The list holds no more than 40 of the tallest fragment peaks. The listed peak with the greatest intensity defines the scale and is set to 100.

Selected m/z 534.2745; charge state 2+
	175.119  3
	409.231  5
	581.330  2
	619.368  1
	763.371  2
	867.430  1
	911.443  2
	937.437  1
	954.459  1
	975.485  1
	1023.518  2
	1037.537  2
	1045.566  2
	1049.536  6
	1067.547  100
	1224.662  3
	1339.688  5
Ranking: {"DGSNIVYTAK": "low, 60%"}
Precursor neutral mass: 1066.534 Da
Interpreted peaks:
y5+	581.330

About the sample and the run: The sample comes from Mus musculus. The sample: material: RNA pull-down eluate from differentiated neuronal cell lysate; extract: desthiobiotinylated RNA affinity purification. The proteins underwent trypsin digestion. MS/MS acquired on Q Exactive HF. The peak lists were processed by MaxQuant, which moves fragments of known charge to their 1+ m/z.